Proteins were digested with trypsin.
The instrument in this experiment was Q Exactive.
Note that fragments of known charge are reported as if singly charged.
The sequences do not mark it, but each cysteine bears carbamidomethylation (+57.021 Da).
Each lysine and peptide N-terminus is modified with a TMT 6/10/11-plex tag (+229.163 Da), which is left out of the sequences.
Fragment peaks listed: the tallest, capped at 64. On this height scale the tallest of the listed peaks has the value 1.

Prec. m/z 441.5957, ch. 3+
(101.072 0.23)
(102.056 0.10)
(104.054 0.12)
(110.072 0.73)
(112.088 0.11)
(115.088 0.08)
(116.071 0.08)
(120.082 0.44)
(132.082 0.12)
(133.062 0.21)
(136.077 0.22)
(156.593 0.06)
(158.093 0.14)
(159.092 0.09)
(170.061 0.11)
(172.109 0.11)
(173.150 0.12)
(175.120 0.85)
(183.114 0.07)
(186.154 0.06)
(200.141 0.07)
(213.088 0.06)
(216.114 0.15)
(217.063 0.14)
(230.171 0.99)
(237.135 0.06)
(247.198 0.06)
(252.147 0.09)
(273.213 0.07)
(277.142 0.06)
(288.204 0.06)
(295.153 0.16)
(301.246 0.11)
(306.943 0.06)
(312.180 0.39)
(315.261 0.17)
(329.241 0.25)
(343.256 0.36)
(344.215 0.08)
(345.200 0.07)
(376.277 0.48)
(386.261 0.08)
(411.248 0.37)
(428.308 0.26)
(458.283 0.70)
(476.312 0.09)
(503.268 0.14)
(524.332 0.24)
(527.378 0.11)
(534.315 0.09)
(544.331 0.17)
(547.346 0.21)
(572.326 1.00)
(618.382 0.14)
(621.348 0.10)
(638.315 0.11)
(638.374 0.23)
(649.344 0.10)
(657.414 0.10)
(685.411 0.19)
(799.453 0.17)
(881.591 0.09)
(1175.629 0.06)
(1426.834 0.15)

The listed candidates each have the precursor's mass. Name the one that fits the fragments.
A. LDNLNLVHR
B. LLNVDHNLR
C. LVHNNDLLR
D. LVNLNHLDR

Answer: A

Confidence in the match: confident
Assignments: 572.33 -> b3, 230.17 -> whole tag, 175.12 -> y1, 110.07 -> imm. H, 458.28 -> b2, 312.18 -> y2, 411.25 -> y3, 343.26 -> b1, 524.33 -> y4, 638.37 -> y5, 685.41 -> b4, 315.26 -> a1, 544.33 -> a3, 799.45 -> b5, 295.15 -> y2-NH3, 158.09 -> y1-NH3, 112.09 -> imm. R-NH3, 657.41 -> a4, 621.35 -> y5-NH3, 156.59 -> y2++, 237.14 -> internal VH